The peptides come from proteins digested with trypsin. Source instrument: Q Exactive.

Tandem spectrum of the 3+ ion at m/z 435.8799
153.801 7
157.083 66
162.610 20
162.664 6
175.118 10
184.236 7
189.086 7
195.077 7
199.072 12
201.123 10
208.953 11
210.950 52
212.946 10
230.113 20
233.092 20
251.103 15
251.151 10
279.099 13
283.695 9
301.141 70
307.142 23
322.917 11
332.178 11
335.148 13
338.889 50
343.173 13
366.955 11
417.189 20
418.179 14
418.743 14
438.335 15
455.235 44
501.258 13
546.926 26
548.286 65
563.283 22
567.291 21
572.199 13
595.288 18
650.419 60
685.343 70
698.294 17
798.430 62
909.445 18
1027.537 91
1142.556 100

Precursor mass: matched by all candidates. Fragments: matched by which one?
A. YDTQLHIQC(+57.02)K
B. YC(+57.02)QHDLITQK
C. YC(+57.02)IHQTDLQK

A; YDTQLHIQC(+57.02)K. Totals of matched b and y ions: 8 for A, 1 for B and 1 for C.

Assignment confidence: 99%
Peak assignments: {"230.11": "internal-TQ", "251.10": "a2", "251.15": "internal-LH", "279.10": "b2", "307.14": "y2", "343.17": "y5^2", "417.19": "y3-H2O", "418.18": "y3-NH3", "455.24": "y7-NH3^2", "548.29": "y4", "685.34": "y5", "798.43": "y6", "909.45": "y7-NH3", "1027.54": "y8", "1142.56": "y9"}